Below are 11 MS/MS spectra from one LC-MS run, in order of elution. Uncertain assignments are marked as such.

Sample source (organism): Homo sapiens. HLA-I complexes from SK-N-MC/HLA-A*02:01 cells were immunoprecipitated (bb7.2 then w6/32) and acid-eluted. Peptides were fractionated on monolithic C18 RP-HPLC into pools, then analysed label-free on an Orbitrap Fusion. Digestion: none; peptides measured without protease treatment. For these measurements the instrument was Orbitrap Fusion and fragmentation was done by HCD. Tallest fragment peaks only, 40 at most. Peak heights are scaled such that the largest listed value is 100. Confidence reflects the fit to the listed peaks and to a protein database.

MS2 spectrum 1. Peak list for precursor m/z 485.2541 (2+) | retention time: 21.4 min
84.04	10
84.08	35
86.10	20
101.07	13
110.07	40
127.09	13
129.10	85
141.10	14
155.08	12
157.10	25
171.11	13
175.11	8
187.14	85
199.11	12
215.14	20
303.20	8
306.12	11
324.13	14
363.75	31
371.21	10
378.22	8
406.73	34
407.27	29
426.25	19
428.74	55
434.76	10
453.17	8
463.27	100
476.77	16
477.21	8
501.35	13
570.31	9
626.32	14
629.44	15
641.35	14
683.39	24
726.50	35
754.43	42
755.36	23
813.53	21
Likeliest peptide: TLEGHEKGV
Confidence: confident, 99%
Chemical formula: C41H68N12O15
Calculated monoisotopic mass: 968.4927 Da
Error: +1.0 ppm
Bonds covered: 4 of 8
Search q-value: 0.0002
Precursor neutral mass: 968.494 Da
Residues the ladder does not order: T1-L2, G4-E6, G8-V9
Annotated peaks:
| m/z | ion |
|---|---|
| 187.14 | a2+ |
| 110.07 | H immonium |
| 84.08 | K-NH3 immonium |
| 157.10 | y2-H2O+ |
| 755.36 | y7+ |
| 86.10 | L/I immonium |
| 215.14 | b2+ |
| 324.13 | int EGH |
| 626.32 | y6+ |
| 306.12 | int EGH-H2O |
| 84.04 | E-H2O immonium |
| 453.17 | int EGHE |
| 303.20 | y3+ |
| 175.11 | y2+ |

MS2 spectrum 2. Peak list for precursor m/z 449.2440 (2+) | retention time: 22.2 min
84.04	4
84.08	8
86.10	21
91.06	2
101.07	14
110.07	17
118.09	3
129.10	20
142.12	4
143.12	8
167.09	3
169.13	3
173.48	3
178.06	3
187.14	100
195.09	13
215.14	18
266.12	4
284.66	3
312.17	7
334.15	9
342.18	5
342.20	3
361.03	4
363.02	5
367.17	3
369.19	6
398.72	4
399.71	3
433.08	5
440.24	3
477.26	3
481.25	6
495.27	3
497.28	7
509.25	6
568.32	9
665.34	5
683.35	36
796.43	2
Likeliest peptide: TLDAKGHGV
Confidence: confident, 99%
Chemical formula: C38H64N12O13
Calculated monoisotopic mass: 896.4716 Da
Error: +2.1 ppm
Bonds covered: 7 of 8
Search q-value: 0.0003
Precursor neutral mass: 896.473 Da
Residues the ladder does not order: H7-G8
Annotated peaks:
| m/z | ion |
|---|---|
| 187.14 | a2+ |
| 683.35 | y7+ |
| 86.10 | L/I immonium |
| 215.14 | b2+ |
| 110.07 | H immonium |
| 195.09 | int GH |
| 568.32 | y6+ |
| 84.08 | K-NH3 immonium |
| 312.17 | y3+ |
| 497.28 | y5+ |
| 369.19 | y4+ |
| 342.18 | y7++ |
| 665.34 | y7-H2O+ |
| 398.72 | y8++ |
| 167.09 | int GH-CO |
| 440.24 | p-H2O++ |
| 118.09 | y1+ |
| 284.66 | y6++ |
| 796.43 | y8+ |

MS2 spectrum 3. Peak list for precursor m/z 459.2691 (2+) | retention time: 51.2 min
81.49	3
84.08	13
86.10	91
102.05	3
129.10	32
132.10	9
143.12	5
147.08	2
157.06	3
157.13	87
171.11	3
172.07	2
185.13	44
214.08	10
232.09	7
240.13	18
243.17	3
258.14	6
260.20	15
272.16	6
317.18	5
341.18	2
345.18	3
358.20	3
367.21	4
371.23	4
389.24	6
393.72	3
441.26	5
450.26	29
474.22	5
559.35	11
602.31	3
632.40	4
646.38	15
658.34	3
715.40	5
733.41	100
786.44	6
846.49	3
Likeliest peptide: ALSSGLEKL
Confidence: confident, 99%
Chemical formula: C40H72N10O14
Calculated monoisotopic mass: 916.5229 Da
Error: +0.8 ppm
Bonds covered: 7 of 8
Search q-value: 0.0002
Precursor neutral mass: 916.524 Da
Residues the ladder does not order: G5-L6
Annotated peaks:
| m/z | ion |
|---|---|
| 733.41 | y7+ |
| 86.10 | L/I immonium |
| 157.13 | a2+ |
| 185.13 | b2+ |
| 450.26 | p-H2O++ |
| 240.13 | int EK-H2O |
| 260.20 | y2+ |
| 646.38 | y6+ |
| 84.08 | K-NH3 immonium |
| 559.35 | y5+ |
| 214.08 | int SSG-H2O |
| 132.10 | y1+ |
| 232.09 | int SSG |
| 258.14 | int EK |
| 272.16 | b3+ |
| 786.44 | b8+ |
| 389.24 | y3+ |
| 143.12 | int GL-CO |
| 715.40 | y7-H2O+ |
| 367.21 | y7++ |
| 371.23 | y3-H2O+ |
| 171.11 | int GL |
| 393.72 | b8++ |
| 243.17 | y2-NH3+ |
| 345.18 | int LSSG |
| 658.34 | b7+ |
| 358.20 | y7-H2O++ |
| 102.05 | E immonium |
| 846.49 | y8+ |
| 341.18 | b4-H2O+ |

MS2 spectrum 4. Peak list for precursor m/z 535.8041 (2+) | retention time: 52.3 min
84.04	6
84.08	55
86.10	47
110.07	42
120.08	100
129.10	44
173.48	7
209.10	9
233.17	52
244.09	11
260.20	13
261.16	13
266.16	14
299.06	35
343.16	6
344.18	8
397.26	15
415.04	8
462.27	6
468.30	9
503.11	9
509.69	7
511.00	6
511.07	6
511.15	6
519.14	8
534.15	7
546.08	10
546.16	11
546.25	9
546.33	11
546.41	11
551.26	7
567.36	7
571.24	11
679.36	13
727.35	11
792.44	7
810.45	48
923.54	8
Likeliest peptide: FLDQVAHKL
Confidence: confident, 99%
Chemical formula: C50H79N13O13
Calculated monoisotopic mass: 1069.5920 Da
Error: +1.5 ppm
Bonds covered: 6 of 8
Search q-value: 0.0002
Precursor neutral mass: 1069.594 Da
Residues the ladder does not order: D3-Q4, K8-L9
Annotated peaks:
| m/z | ion |
|---|---|
| 120.08 | F immonium |
| 84.08 | K-NH3 immonium |
| 233.17 | a2+ |
| 810.45 | y7+ |
| 86.10 | L/I immonium |
| 110.07 | H immonium |
| 397.26 | y3+ |
| 266.16 | int HK |
| 260.20 | y2+ |
| 261.16 | b2+ |
| 244.09 | int DQ |
| 468.30 | y4+ |
| 209.10 | int AH |
| 923.54 | y8+ |
| 567.36 | y5+ |
| 792.44 | y7-H2O+ |
| 343.16 | int DQV |
| 462.27 | y8++ |
| 84.04 | Q-NH3 immonium |

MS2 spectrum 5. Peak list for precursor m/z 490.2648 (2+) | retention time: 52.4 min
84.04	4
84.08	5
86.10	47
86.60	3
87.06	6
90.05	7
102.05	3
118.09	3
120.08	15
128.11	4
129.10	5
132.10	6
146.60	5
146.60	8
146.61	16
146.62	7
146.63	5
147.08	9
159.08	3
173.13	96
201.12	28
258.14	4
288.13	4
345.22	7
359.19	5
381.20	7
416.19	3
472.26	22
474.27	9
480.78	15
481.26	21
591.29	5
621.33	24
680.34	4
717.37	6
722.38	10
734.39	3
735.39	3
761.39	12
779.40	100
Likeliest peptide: SLGTFERAV
Confidence: confident, 99%
Chemical formula: C43H70N12O14
Calculated monoisotopic mass: 978.5134 Da
Error: +1.6 ppm
Bonds covered: 6 of 8
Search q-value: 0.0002
Precursor neutral mass: 978.515 Da
Residues the ladder does not order: S1-L2, R7-A8
Annotated peaks:
| m/z | ion |
|---|---|
| 779.40 | y7+ |
| 173.13 | a2+ |
| 86.10 | L/I immonium |
| 201.12 | b2+ |
| 621.33 | y5+ |
| 481.26 | p-H2O++ |
| 120.08 | F immonium |
| 761.39 | y7-H2O+ |
| 722.38 | y6+ |
| 474.27 | y4+ |
| 381.20 | y7-H2O++ |
| 345.22 | y3+ |
| 359.19 | b4+ |
| 84.04 | E-H2O immonium |
| 258.14 | b3+ |
| 102.05 | E immonium |
| 118.09 | y1+ |
| 159.08 | int GT |

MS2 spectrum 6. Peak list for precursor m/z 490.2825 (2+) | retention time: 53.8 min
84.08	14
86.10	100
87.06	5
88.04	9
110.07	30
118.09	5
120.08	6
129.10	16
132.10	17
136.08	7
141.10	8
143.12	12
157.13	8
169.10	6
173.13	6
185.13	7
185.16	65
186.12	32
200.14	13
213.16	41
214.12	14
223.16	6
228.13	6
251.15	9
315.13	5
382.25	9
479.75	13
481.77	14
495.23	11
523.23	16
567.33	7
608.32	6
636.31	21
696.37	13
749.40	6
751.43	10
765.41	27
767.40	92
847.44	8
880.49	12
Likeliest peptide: VLAENAHLI
Confidence: confident, 98%
Chemical formula: C44H74N12O13
Calculated monoisotopic mass: 978.5498 Da
Error: +0.6 ppm
Bonds covered: 6 of 8
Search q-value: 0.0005
Precursor neutral mass: 978.550 Da
Residues the ladder does not order: N5-A6, H7-L8
Annotated peaks:
| m/z | ion |
|---|---|
| 86.10 | L/I immonium |
| 767.40 | y7+ |
| 185.16 | a2+ |
| 213.16 | b2+ |
| 110.07 | H immonium |
| 132.10 | y1+ |
| 481.77 | p-NH3++ |
| 696.37 | y6+ |
| 880.49 | y8+ |
| 382.25 | y3+ |
| 251.15 | int HL |
| 157.13 | int LA-CO |
| 185.13 | int LA |
| 567.33 | y5+ |
| 223.16 | int HL-CO |
| 749.40 | y7-H2O+ |
| 315.13 | int AEN |
| 87.06 | N immonium |

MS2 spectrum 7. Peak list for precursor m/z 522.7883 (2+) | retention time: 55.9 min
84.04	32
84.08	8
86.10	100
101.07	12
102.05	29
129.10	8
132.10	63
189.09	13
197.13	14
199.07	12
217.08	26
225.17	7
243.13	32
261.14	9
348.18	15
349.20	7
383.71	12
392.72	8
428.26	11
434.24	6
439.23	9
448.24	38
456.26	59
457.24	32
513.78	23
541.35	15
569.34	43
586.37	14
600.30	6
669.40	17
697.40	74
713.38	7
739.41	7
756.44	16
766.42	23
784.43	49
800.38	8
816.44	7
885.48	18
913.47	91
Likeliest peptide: RLGELQSEL
Confidence: confident, 99%
Chemical formula: C44H77N13O16
Calculated monoisotopic mass: 1043.5611 Da
Error: +0.9 ppm
Bonds covered: 5 of 8
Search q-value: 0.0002
Precursor neutral mass: 1043.562 Da
Residues the ladder does not order: R1-E4
Annotated peaks:
| m/z | ion |
|---|---|
| 86.10 | L/I immonium |
| 913.47 | b8+ |
| 697.40 | b6+ |
| 132.10 | y1+ |
| 456.26 | b4+ |
| 784.43 | b7+ |
| 569.34 | b5+ |
| 448.24 | b8-H2O++ |
| 457.24 | b8++ |
| 243.13 | y2-H2O+ |
| 84.04 | E-H2O immonium |
| 102.05 | E immonium |
| 217.08 | int SE |
| 513.78 | p-H2O++ |
| 766.42 | b7-H2O+ |
| 885.48 | a8+ |
| 669.40 | a6+ |
| 756.44 | a7+ |
| 541.35 | a5+ |
| 348.18 | y3+ |
| 189.09 | int SE-CO |
| 383.71 | b7-H2O++ |
| 199.07 | int SE-H2O |
| 101.07 | Q immonium |
| 428.26 | a4+ |
| 439.23 | b4-NH3+ |
| 261.14 | y2+ |
| 392.72 | b7++ |
| 349.20 | b6++ |

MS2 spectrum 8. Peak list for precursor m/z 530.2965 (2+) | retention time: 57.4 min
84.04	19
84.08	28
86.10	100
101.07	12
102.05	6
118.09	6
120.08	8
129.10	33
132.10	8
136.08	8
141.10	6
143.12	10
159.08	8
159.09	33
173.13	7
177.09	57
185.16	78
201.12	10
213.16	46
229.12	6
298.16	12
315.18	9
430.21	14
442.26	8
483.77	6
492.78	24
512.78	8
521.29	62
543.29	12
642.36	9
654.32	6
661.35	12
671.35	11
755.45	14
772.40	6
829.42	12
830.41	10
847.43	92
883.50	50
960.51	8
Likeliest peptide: VLWKDIQTG
Confidence: confident, 98%
Chemical formula: C49H78N12O14
Calculated monoisotopic mass: 1058.5760 Da
Error: +2.3 ppm
Bonds covered: 7 of 8
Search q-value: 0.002
Precursor neutral mass: 1058.578 Da
Residues the ladder does not order: K4-D5
Annotated peaks:
| m/z | ion |
|---|---|
| 86.10 | L/I immonium |
| 847.43 | y7+ |
| 185.16 | a2+ |
| 521.29 | p-H2O++ |
| 177.09 | y2+ |
| 883.50 | b7+ |
| 213.16 | b2+ |
| 159.09 | W immonium |
| 84.08 | K-NH3 immonium |
| 492.78 | b8++ |
| 84.04 | Q-NH3 immonium |
| 430.21 | int WKD |
| 755.45 | b6+ |
| 543.29 | int LWKD |
| 829.42 | y7-H2O+ |
| 661.35 | y6+ |
| 101.07 | Q immonium |
| 201.12 | int DI-CO |
| 830.41 | y7-NH3+ |
| 315.18 | int WK |
| 642.36 | b5+ |
| 159.08 | y2-H2O+ |
| 960.51 | y8+ |
| 442.26 | b7++ |
| 229.12 | int DI |
| 483.77 | b8-H2O++ |

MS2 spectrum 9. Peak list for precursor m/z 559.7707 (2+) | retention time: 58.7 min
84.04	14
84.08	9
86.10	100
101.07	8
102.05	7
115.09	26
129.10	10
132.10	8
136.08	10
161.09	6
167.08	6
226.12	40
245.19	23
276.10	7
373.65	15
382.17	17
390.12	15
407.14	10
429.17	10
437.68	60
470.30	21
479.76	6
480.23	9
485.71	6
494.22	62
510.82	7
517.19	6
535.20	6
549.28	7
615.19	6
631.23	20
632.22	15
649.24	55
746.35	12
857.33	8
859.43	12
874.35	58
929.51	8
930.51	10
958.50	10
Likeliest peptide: QM[+15.9949]MQNPQIL
Confidence: possible, 55%
Alternative assignments: QMM[+15.9949]QNPQIL (possible, 40%)
Precursor neutral mass: 1117.527 Da
Annotated peaks (first sequence):
| m/z | ion |
|---|---|
| 86.10 | L/I immonium |
| 874.35 | b7+ |
| 649.24 | b5+ |
| 226.12 | int PQ |
| 245.19 | y2+ |
| 470.30 | y4+ |
| 631.23 | b5-H2O+ |
| 632.22 | b5-NH3+ |
| 390.12 | b3-NH3+ |
| 84.04 | Q-NH3 immonium |
| 407.14 | b3+ |
| 857.33 | b7-NH3+ |
| 101.07 | a1+ |
| 132.10 | y1+ |
| 276.10 | b2+ |
| 535.20 | b4+ |
| 517.19 | b4-H2O+ |

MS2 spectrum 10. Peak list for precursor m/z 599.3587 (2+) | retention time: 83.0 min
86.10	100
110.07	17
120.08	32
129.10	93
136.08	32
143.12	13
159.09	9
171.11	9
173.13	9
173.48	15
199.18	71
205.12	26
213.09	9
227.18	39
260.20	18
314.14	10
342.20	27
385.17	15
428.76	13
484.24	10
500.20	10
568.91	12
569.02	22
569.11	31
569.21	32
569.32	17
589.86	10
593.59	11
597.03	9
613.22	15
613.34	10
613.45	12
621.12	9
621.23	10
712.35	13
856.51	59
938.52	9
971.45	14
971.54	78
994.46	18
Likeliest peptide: LLDPDTAVLKL
Confidence: probable, 90%
Chemical formula: C55H96N12O17
Calculated monoisotopic mass: 1196.7016 Da
Error: +1.0 ppm
Bonds covered: 3 of 10
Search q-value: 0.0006
Precursor neutral mass: 1196.703 Da
Residues the ladder does not order: P4-L9, K10-L11
Annotated peaks:
| m/z | ion |
|---|---|
| 86.10 | L/I immonium |
| 971.54 | y9+ |
| 199.18 | a2+ |
| 856.51 | y8+ |
| 227.18 | b2+ |
| 342.20 | b3+ |
| 260.20 | y2+ |
| 385.17 | int PDTA |
| 428.76 | y8++ |
| 143.12 | int AV-CO |
| 484.24 | int PDTAV |
| 314.14 | int PDT |
| 938.52 | b9+ |
| 171.11 | int AV |
| 213.09 | int DP |

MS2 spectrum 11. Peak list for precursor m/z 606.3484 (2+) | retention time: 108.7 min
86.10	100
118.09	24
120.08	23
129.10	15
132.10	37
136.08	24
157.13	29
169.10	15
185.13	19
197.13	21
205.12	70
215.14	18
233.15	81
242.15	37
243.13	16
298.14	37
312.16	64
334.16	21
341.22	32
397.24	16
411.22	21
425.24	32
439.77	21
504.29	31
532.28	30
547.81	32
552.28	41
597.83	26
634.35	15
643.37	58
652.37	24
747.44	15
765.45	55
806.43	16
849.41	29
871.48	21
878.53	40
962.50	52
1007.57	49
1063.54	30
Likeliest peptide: QLVPVDIIESV
Confidence: confident, 99%
Chemical formula: C55H94N12O18
Calculated monoisotopic mass: 1210.6809 Da
Error: +1.1 ppm
Bonds covered: 7 of 10
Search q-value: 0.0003
Precursor neutral mass: 1210.682 Da
Residues the ladder does not order: Q1-L2, P4-D6
Annotated peaks:
| m/z | ion |
|---|---|
| 86.10 | L/I immonium |
| 205.12 | y2+ |
| 312.16 | int PVD |
| 765.45 | b7+ |
| 1007.57 | b9+ |
| 878.53 | b8+ |
| 242.15 | b2+ |
| 341.22 | b3+ |
| 425.24 | int PVDI |
| 652.37 | b6+ |
| 118.09 | y1+ |
| 411.22 | int VPVD |
| 871.48 | y8+ |
| 334.16 | y3+ |
| 747.44 | b7-H2O+ |
| 634.35 | b6-H2O+ |